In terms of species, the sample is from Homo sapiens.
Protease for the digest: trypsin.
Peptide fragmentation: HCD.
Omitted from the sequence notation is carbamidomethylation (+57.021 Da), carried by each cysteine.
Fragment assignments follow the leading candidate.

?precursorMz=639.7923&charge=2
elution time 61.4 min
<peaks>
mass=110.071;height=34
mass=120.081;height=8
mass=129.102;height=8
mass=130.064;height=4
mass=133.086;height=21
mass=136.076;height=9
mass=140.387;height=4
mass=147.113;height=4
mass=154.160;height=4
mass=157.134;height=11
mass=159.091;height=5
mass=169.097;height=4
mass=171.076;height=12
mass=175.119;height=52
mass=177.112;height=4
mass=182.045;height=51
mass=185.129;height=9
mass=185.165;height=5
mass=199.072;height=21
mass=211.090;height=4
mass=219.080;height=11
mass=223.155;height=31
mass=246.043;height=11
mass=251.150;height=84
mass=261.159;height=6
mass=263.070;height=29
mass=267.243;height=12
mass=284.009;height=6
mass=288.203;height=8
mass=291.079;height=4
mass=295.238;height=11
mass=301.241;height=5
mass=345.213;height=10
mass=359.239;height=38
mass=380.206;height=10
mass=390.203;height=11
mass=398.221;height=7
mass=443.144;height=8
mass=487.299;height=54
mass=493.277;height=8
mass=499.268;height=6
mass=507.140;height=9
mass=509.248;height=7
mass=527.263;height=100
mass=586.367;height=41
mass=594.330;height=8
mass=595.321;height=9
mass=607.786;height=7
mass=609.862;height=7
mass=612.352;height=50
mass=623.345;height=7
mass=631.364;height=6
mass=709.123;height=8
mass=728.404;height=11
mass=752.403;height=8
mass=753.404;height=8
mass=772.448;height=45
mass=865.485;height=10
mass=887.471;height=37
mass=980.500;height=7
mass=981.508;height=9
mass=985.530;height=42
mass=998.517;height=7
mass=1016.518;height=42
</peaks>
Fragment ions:
487.299	y4
175.119	y1
772.448	y6
1016.518	y8
586.367	y5
359.239	y3
887.471	y7
263.070	b2
199.072	b2-CH4SO
507.140	b4
288.203	y2
443.144	b4-CH4SO
159.091	imm(W)
Best hit: DM(+15.99)EDWVQAIR, 99%
Calculated mass: 1277.5710 Da; Intensity explained: 34%; Taxon: Homo sapiens; Neutral mass: 1277.570 Da